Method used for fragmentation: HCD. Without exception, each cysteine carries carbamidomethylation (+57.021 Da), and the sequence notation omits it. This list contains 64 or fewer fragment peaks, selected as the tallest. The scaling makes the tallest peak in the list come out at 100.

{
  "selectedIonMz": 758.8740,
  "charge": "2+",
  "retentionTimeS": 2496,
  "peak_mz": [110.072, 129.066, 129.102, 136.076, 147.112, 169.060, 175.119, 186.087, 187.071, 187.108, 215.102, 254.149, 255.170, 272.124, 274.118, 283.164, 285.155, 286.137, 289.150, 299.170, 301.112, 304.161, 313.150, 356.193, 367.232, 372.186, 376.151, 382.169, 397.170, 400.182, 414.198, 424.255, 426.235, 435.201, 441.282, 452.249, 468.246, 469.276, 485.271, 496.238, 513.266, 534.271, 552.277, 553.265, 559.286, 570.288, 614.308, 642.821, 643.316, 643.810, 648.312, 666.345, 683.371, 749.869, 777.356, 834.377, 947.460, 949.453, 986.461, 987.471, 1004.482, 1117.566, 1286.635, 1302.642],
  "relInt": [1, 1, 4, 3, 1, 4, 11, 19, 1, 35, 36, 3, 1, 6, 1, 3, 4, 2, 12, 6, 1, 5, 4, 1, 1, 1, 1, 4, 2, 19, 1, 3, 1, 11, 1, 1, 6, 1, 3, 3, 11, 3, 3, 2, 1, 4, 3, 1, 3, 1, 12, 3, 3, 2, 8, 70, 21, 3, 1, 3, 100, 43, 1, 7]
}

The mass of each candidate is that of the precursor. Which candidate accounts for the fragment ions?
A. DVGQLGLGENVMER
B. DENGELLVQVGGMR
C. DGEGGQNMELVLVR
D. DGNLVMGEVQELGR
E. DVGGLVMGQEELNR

The answer is A. The b and y ions that match come to 18 for A, 1 for B, 1 for C, 4 for D and 5 for E.

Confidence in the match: high, 99%
Interpreted peaks: 169.060 -> internal GE-H2O, 175.119 -> y1, 186.087 -> internal GQ, 187.071 -> internal GE, 187.108 -> a2, 215.102 -> b2, 272.124 -> b3, 285.155 -> internal VGQ, 299.170 -> internal GQL, 301.112 -> internal GEN, 304.161 -> y2, 356.193 -> internal GQLG, 372.186 -> a4, 382.169 -> b4-H2O, 400.182 -> b4, 414.198 -> internal LGEN, 435.201 -> y3, 485.271 -> a5, 496.238 -> b5-NH3, 513.266 -> b5, 534.271 -> y4, 552.277 -> b6-H2O, 553.265 -> b6-NH3, 559.286 -> y10²⁺, 570.288 -> b6, 614.308 -> y11-H2O²⁺, 642.821 -> y12-H2O²⁺, 643.316 -> y12-NH3²⁺, 648.312 -> y5, 666.345 -> b7-NH3, 683.371 -> b7, 749.869 -> parent-H2O²⁺, 777.356 -> y6, 834.377 -> y7, 947.460 -> y8, 1004.482 -> y9, 1117.566 -> y10, 1302.642 -> y12